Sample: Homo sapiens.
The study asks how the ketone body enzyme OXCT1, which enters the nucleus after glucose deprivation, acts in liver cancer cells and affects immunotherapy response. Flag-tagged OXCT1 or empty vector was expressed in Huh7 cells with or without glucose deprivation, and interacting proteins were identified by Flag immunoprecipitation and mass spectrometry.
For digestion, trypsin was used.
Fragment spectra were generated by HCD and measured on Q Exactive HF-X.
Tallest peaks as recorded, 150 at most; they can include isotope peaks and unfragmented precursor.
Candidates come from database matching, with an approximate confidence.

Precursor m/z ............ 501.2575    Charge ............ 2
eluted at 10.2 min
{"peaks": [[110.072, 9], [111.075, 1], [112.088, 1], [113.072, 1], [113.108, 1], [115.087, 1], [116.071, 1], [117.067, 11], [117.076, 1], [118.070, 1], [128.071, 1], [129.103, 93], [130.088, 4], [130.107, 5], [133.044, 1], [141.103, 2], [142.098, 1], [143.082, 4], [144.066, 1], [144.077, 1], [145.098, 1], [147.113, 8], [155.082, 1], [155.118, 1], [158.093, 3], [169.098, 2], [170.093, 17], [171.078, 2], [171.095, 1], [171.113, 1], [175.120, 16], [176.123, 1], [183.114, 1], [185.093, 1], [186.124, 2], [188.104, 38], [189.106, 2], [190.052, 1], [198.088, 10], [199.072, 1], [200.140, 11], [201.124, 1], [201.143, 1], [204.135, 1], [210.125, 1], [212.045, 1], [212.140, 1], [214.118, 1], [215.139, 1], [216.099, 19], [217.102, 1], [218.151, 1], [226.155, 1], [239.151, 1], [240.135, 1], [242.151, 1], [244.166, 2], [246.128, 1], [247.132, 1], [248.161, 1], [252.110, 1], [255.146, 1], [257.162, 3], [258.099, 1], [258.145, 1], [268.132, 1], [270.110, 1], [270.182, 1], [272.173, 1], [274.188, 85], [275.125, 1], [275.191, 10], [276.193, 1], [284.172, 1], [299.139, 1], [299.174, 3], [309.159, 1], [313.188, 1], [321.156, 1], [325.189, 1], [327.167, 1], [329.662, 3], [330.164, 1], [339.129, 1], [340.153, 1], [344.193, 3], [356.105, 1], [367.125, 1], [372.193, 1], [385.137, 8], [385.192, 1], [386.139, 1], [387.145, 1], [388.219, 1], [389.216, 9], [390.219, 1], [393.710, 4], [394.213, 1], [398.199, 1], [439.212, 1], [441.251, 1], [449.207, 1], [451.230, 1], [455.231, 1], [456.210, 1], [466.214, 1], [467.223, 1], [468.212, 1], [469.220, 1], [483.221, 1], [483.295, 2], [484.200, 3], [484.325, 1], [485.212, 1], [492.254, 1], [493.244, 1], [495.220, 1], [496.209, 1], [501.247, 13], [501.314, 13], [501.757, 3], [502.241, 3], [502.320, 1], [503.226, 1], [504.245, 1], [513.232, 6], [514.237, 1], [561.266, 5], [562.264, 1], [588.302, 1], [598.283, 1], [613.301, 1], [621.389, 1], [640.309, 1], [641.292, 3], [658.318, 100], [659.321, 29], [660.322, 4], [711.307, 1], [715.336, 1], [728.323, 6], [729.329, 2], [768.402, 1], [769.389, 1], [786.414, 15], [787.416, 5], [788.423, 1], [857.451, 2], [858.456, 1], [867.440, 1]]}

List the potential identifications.
1. [+57.0215]-SAKPGDDVR (prob. 85%)
2. other (prob. 15%)

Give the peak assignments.
112.088 imm(R-NH3), 117.067 a1, 118.070 a1 13C, 155.082 PG internal, 158.093 y1-NH3, 175.120 y1, 176.123 y1 13C, 188.104 a2, 189.106 a2 13C, 198.088 b2-H2O, 200.140 AK internal, 201.143 AK internal 13C, 216.099 b2, 217.102 b2 13C, 226.155 KP internal, 257.162 y2-NH3, 270.110 PGD internal, 274.188 y2, 275.191 y2 13C, 276.193 y2 13C2, 327.167 b3-NH3, 329.662 y6^2+, 330.164 y6^2+ 13C, 344.193 b3, 372.193 y3-NH3, 385.137 PGDD internal, 386.139 PGDD internal 13C, 387.145 PGDD internal 13C2, 389.216 y3, 390.219 y3 13C, 393.710 y7^2+, 394.213 y7^2+ 13C, 441.251 b4, 492.254 precursor-H2O^2+, 504.245 y4, 561.266 y5, 562.264 y5 13C, 613.301 b6, 640.309 y6-H2O, 641.292 y6-NH3, 658.318 y6, 659.321 y6 13C, 660.322 y6 13C2, 728.323 b7, 729.329 b7 13C, 768.402 y7-H2O, 769.389 y7-NH3, 786.414 y7, 787.416 y7 13C, 788.423 y7 13C2, 857.451 y8, 858.456 y8 13C

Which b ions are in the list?
b2, b3, b4, b6 and b7.

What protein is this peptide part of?
Succinyl-CoA:3-ketoacid coenzyme A transferase 1, mitochondrial (OXCT1, P55809), residues 294 to 302.